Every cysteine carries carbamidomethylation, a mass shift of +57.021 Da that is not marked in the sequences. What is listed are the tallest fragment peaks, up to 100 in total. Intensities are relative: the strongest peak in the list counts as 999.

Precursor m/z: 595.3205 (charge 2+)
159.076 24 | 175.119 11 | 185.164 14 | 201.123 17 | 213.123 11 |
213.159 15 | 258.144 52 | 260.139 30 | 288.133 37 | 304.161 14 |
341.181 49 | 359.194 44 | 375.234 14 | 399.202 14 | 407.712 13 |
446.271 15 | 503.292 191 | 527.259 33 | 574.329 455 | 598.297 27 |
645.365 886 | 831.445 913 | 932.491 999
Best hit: TGVTWAAGALSR (confidence 0.99)
Bond coverage: 9 of 11; Observed mass: 1188.626 Da
Interpreted peaks: 159.076 is b2; 175.119 is y1; 201.123 is int(VT); 258.144 is b3; 260.139 is int(TW-CO); 288.133 is int(TW); 341.181 is b4-H2O; 359.194 is b4; 375.234 is y3; 407.712 is y8-NH3++; 446.271 is y4; 503.292 is y5; 527.259 is b5-H2O; 574.329 is y6; 598.297 is b6-H2O; 645.365 is y7; 831.445 is y8; 932.491 is y9

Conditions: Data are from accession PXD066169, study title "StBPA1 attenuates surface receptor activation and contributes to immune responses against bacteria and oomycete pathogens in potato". Organism(s): Solanum tuberosum. Experimental condition: material: recombinant protein (GST-StBPA) in vitro kinase reaction; treatment: MBP-StBAK1 kinase domain. The peptides result from digestion with trypsin. Instrument for these spectra: Q Exactive.